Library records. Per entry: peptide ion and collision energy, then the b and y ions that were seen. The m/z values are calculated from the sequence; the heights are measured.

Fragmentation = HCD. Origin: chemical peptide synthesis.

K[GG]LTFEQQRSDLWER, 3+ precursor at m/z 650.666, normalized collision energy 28
mz: 175.119, int: 3 y1+
mz: 356.229, int: 8 b2+
mz: 457.277, int: 4 b3+
mz: 481.246, int: 1 y7++
mz: 545.275, int: 1 y8++
mz: 603.325, int: 5 y4+
mz: 604.345, int: 1 b4+
mz: 609.305, int: 5 y9++
mz: 673.826, int: 7 y10++
mz: 674.336, int: 4 b10++
mz: 747.360, int: 19 y11++
mz: 797.884, int: 100 y12++
mz: 805.384, int: 1 y6+
mz: 854.426, int: 22 y13++

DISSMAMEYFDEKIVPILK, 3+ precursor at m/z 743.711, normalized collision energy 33
mz: 147.113, int: 40 y1+
mz: 229.118, int: 71 b2+
mz: 260.197, int: 37 y2+
mz: 316.150, int: 17 b3+
mz: 470.334, int: 100 y4+
mz: 569.402, int: 17 y5+
mz: 682.486, int: 6 y6+
mz: 682.895, int: 14 y11++
mz: 747.416, int: 17 y12++
mz: 812.936, int: 29 y13++
mz: 848.455, int: 46 y14++
mz: 913.975, int: 9 y15++
mz: 939.624, int: 9 y8+
mz: 957.491, int: 9 y16++
mz: 1001.007, int: 20 y17++
mz: 1054.651, int: 17 y9+
mz: 1201.719, int: 29 y10+
mz: 1364.782, int: 14 y11+
mz: 1493.825, int: 9 y12+

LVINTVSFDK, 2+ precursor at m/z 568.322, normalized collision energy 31
mz: 147.113, int: 5 y1+
mz: 213.160, int: 59 b2+
mz: 262.140, int: 9 y2+
mz: 326.244, int: 2 b3+
mz: 409.208, int: 11 y3+
mz: 462.245, int: 3 y8++
mz: 496.240, int: 28 y4+
mz: 595.309, int: 15 y5+
mz: 696.356, int: 23 y6+
mz: 810.399, int: 49 y7+
mz: 923.483, int: 100 y8+
mz: 1022.552, int: 11 y9+

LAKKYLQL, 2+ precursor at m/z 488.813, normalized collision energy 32
mz: 132.102, int: 100 y1+
mz: 185.128, int: 58 b2+
mz: 260.160, int: 28 y2+
mz: 396.753, int: 23 y6++
mz: 423.266, int: 33 b7++
mz: 432.271, int: 98 y7++
mz: 604.382, int: 61 b5+
mz: 664.403, int: 51 y5+
mz: 717.466, int: 33 b6+
mz: 792.498, int: 81 y6+
mz: 845.524, int: 21 b7+
mz: 863.535, int: 75 y7+

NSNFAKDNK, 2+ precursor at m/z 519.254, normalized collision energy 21
mz: 147.113, int: 11 y1+
mz: 202.082, int: 32 b2+
mz: 261.156, int: 100 y2+
mz: 316.125, int: 5 b3+
mz: 376.183, int: 5 y3+
mz: 418.717, int: 18 y7++
mz: 462.233, int: 28 y8++
mz: 463.194, int: 11 b4+
mz: 575.315, int: 19 y5+
mz: 722.383, int: 21 y6+
mz: 777.353, int: 89 b7+
mz: 836.426, int: 24 y7+
mz: 891.396, int: 10 b8+

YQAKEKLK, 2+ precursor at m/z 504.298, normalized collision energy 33
mz: 147.113, int: 32 y1+
mz: 260.197, int: 14 y2+
mz: 292.129, int: 54 b2+
mz: 363.166, int: 10 b3+
mz: 388.292, int: 12 y3+
mz: 422.766, int: 12 y7++
mz: 431.245, int: 3 b7++
mz: 491.261, int: 2 b4+
mz: 517.334, int: 18 y4+
mz: 620.304, int: 9 b5+
mz: 645.429, int: 24 y5+
mz: 716.466, int: 100 y6+
mz: 748.399, int: 5 b6+
mz: 844.525, int: 11 y7+
mz: 861.483, int: 12 b7+

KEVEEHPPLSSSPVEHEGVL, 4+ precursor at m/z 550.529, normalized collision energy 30
mz: 132.102, int: 74 y1+
mz: 258.145, int: 4 b2+
mz: 357.213, int: 2 b3+
mz: 376.682, int: 5 b6++
mz: 425.209, int: 8 b7++
mz: 440.232, int: 37 y8++
mz: 473.735, int: 11 b8++
mz: 486.256, int: 6 b4+
mz: 530.277, int: 21 b9++
mz: 554.293, int: 5 y5+
mz: 573.793, int: 13 b10++
mz: 594.960, int: 11 b16+++
mz: 617.309, int: 12 b11++
mz: 637.974, int: 22 b17+++
mz: 656.981, int: 100 b18+++
mz: 660.825, int: 28 b12++
mz: 683.336, int: 12 y6+
mz: 690.004, int: 44 b19+++
mz: 724.375, int: 7 y14++
mz: 752.357, int: 44 b6+
mz: 758.886, int: 6 b14++
mz: 782.404, int: 10 y7+
mz: 823.407, int: 9 b15++
mz: 879.457, int: 19 y8+
mz: 891.936, int: 4 b16++
mz: 956.458, int: 4 b17++

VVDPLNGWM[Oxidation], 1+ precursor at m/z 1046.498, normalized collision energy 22
mz: 166.053, int: 2 y1+
mz: 352.133, int: 4 y2+
mz: 409.154, int: 3 y3+
mz: 411.224, int: 2 b4+
mz: 523.197, int: 29 y4+
mz: 524.308, int: 5 b5+
mz: 636.281, int: 2 y5+
mz: 638.351, int: 32 b6+
mz: 695.372, int: 21 b7+
mz: 733.334, int: 100 y6+
mz: 848.361, int: 49 y7+
mz: 881.452, int: 62 b8+
mz: 947.429, int: 2 y8+

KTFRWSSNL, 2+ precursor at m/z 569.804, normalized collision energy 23
mz: 504.257, int: 83 b8++
mz: 909.458, int: 33 y7+
mz: 1010.505, int: 100 y8+